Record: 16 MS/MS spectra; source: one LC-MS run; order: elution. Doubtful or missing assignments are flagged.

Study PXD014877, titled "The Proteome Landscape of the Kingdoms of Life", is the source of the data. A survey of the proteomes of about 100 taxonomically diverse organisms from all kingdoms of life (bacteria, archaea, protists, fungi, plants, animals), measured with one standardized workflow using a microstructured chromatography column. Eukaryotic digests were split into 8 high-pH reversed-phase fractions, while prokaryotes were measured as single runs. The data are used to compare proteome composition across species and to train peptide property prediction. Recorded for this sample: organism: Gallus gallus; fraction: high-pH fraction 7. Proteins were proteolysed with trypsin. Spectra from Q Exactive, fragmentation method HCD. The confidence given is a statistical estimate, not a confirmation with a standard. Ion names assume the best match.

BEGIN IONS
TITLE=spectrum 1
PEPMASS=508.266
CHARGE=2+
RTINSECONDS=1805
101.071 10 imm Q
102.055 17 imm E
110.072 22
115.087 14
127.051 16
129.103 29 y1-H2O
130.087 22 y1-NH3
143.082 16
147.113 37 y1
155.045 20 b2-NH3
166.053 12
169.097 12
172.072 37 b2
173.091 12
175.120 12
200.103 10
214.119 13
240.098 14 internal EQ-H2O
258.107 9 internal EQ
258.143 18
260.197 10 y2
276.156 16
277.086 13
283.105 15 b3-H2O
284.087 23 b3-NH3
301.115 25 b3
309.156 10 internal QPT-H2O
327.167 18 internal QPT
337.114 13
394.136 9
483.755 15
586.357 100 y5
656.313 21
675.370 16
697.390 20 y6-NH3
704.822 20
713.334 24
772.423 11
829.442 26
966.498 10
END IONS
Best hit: GNEQPTQLK via the M+1 peak 99%

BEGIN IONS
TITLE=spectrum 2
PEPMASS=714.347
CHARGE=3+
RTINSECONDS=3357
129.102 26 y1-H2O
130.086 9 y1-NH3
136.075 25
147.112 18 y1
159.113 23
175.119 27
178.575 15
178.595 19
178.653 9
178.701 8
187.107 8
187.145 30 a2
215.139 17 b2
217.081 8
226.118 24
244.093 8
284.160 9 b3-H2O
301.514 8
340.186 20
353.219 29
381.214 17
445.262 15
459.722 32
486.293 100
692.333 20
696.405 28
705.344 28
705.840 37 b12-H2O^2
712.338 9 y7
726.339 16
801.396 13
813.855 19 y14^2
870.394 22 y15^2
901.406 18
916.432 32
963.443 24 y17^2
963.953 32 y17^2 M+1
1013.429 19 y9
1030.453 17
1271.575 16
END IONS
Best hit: LTSVLTTHHHWDHAGGNEK via the M+1 peak 90%

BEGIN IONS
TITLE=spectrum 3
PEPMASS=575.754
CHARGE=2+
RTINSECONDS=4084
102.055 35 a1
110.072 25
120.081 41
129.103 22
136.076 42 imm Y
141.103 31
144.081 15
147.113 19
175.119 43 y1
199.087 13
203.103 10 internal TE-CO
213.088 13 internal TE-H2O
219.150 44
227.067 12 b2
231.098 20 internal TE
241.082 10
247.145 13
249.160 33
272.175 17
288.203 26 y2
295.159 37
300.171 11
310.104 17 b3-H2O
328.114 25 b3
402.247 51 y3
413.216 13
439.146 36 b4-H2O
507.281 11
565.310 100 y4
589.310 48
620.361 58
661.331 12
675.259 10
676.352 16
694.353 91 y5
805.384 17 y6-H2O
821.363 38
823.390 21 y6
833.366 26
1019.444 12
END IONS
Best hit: ED[Dehydrated]TEEYNLR 50% / EDT[Dehydrated]EEYNLR 20% / E[Dehydrated]DTEEYNLR 15%

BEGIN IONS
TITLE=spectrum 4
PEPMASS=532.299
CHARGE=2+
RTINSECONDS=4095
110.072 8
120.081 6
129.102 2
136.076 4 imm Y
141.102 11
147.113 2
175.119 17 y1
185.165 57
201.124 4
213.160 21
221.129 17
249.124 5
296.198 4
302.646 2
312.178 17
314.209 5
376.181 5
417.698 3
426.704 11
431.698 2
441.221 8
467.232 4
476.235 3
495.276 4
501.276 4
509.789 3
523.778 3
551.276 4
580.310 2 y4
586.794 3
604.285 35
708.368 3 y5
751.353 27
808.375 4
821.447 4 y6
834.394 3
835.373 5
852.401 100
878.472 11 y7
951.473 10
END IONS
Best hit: K[Carbamidomethyl]GLQEYLR 40%

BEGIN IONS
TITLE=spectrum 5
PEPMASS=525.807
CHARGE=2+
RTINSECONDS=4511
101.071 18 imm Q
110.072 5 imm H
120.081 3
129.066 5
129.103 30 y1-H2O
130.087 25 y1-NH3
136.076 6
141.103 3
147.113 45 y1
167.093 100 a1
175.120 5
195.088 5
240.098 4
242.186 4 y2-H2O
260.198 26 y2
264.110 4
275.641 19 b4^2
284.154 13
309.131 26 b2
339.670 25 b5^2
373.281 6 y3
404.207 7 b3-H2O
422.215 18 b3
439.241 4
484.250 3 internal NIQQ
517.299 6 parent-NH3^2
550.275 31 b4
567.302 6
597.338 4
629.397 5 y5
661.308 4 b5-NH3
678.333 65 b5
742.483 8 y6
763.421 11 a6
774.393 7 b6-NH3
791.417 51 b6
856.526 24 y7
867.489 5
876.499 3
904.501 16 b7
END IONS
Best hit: H[Carbamidomethyl]NIQQLLK 50% / [Carbamidomethyl]-HNIQQLLK 35%

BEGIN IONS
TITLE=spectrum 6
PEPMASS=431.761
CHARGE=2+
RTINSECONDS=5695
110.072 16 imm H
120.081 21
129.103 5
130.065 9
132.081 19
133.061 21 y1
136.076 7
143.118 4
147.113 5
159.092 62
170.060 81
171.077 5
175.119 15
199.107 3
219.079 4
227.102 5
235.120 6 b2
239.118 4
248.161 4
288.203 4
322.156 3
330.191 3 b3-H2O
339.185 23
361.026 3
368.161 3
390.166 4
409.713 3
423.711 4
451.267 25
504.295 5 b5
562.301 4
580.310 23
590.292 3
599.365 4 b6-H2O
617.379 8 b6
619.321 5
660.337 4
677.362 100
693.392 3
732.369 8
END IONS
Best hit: HPIGVLLN 65%

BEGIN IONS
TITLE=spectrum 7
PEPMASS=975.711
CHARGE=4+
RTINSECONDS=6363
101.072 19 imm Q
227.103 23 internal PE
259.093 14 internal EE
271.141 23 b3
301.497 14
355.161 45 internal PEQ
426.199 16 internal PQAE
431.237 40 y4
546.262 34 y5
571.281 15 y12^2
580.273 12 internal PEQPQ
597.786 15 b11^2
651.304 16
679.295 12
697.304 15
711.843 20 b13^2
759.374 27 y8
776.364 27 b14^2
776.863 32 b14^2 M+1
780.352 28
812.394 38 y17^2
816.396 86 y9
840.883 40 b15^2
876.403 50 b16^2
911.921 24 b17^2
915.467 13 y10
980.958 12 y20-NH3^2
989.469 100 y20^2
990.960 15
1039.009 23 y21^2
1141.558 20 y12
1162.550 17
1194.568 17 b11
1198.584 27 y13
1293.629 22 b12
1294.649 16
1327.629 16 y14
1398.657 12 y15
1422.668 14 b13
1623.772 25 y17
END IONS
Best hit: AAQPPVKDEEEVEEEAAVPEQPQAEGPEVGGGVN[Deamidated]GAQR via the M+1 peak 90%

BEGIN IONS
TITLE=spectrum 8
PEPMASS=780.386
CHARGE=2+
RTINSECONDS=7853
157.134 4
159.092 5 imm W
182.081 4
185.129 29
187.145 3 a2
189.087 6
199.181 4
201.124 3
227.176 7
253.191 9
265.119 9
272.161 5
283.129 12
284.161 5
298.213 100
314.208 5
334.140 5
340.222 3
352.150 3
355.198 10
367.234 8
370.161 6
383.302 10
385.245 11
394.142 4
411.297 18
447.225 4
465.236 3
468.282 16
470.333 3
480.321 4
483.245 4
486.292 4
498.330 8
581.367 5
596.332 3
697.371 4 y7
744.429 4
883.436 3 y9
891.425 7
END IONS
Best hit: TIWFQGEPGPMAPK via the M+1 peak 35% / YTSLPDPPDVEQAK 15% / TIWFQ[Deamidated]GEPGPMAPK 10%

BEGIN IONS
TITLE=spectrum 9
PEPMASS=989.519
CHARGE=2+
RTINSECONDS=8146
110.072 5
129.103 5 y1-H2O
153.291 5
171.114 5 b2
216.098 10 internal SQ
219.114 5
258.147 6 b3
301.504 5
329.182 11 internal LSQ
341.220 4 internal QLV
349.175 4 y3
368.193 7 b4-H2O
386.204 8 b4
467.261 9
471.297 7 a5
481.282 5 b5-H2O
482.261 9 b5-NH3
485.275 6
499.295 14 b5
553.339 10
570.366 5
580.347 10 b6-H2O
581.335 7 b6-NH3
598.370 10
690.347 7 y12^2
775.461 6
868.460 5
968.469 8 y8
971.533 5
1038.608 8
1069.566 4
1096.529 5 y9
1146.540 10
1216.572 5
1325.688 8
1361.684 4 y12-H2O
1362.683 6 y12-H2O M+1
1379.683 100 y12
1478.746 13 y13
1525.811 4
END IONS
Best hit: GLSQLVPSVQSQQLYDSK via the M+1 peak 90%

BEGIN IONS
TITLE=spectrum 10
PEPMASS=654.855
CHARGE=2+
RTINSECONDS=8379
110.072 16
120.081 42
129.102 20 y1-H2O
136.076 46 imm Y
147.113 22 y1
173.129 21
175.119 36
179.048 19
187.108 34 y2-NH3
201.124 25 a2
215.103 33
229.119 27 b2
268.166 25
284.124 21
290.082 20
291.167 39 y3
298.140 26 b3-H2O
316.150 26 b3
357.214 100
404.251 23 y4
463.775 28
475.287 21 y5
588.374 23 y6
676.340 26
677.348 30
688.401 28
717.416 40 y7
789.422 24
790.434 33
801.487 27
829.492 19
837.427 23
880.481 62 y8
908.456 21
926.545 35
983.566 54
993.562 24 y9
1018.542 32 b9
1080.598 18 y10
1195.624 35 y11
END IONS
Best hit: LN[Deamidated]SLYELAISGK 99%

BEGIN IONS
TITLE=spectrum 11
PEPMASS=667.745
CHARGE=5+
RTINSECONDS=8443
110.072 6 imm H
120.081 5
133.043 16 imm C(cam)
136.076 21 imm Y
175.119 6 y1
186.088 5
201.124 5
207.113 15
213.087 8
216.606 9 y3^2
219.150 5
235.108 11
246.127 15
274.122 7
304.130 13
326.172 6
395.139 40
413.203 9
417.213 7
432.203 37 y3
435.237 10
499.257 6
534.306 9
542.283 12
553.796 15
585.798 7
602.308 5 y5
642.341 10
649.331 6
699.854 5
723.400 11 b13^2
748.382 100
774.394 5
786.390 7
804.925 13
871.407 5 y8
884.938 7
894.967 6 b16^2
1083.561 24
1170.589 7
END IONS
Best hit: YVLHTK[Carbamidomethyl]PGPGPQLLDDPSQHLLGPDGLPC[Carbamidomethyl]R 25% / YVLH[Carbamidomethyl]TKPGPGPQLLDDPSQHLLGPDGLPC[Carbamidomethyl]R 10%

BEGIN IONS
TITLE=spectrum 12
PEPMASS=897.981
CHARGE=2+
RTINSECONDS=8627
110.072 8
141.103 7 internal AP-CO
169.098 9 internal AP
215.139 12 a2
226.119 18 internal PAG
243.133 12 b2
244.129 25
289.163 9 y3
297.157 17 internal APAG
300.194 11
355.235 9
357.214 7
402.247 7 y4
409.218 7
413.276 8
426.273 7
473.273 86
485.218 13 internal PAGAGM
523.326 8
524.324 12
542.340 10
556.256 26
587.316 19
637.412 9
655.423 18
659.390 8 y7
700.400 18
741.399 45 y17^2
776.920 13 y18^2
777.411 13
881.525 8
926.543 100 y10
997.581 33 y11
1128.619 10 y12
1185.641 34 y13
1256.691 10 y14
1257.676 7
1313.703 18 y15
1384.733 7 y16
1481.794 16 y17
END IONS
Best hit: EIAPAGAGMAPGLTGVIGGR 99%

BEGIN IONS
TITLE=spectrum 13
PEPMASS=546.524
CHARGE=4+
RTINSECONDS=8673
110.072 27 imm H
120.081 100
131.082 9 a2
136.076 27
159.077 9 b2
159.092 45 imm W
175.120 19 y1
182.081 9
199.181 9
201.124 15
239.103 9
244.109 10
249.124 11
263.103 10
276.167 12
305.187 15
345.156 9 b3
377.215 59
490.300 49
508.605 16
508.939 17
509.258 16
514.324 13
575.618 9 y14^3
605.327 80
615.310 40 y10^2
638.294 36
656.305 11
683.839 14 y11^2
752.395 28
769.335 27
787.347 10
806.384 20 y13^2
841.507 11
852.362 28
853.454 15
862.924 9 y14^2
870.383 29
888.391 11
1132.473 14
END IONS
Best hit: TGWLINMHPTEVLDEDRR via the M+1 peak 90%

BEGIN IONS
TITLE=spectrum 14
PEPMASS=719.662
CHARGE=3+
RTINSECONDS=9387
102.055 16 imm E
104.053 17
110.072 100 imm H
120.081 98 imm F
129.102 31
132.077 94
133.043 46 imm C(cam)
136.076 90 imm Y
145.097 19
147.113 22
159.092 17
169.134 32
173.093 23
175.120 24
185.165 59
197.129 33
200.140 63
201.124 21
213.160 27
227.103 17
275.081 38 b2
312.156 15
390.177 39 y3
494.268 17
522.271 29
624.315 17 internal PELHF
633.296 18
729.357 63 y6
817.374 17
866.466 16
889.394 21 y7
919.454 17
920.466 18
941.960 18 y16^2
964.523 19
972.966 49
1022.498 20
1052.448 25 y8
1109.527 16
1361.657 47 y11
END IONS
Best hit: NC[Carbamidomethyl]GDLVHPLVYC[Carbamidomethyl]PELHFS 85%

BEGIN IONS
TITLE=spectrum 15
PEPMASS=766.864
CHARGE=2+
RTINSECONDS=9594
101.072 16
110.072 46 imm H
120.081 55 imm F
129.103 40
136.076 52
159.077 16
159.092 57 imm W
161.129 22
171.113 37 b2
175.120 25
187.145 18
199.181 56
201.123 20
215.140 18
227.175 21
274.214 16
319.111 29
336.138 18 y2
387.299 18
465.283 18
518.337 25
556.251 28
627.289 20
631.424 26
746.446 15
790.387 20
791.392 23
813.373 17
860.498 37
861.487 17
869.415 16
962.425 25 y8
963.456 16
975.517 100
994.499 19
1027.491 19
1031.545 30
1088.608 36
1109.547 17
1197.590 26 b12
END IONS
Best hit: IGSAELAFEHAAWM 40%

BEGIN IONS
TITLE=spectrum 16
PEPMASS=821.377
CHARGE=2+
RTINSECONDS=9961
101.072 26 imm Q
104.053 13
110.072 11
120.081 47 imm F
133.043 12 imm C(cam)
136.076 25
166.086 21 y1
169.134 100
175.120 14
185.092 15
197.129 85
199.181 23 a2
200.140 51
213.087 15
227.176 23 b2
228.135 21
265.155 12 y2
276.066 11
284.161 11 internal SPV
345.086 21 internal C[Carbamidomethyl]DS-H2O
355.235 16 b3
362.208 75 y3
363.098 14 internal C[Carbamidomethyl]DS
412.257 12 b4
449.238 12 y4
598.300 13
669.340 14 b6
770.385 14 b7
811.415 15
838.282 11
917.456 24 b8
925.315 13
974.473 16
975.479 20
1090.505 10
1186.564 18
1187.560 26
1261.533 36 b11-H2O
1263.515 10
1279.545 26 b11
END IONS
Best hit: LLQGPC[Carbamidomethyl]TFC[Carbamidomethyl]DSPVF via the M+1 peak 99%